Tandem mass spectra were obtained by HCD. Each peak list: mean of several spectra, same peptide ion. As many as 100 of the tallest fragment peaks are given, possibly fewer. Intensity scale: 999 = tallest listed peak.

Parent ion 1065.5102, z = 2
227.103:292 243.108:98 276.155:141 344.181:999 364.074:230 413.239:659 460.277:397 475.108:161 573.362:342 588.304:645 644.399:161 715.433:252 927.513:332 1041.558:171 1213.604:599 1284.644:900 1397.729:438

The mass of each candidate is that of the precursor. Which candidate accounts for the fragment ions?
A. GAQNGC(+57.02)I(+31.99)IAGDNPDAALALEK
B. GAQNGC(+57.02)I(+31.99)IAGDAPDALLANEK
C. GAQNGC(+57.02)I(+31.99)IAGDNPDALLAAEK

A - GAQNGC(+57.02)I(+31.99)IAGDNPDAALALEK. Tally of matched b and y ions: 10 for A, 5 for B and 8 for C.

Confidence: very strong, 99%
Fragment annotation: int. QN = 243.11, y2+ = 276.16, y4+ = 460.28, y5+ = 573.36, y6+ = 644.40, y7+ = 715.43, y9+ = 927.51, y10+ = 1041.56, y12+ = 1213.60, y13+ = 1284.64, y14+ = 1397.73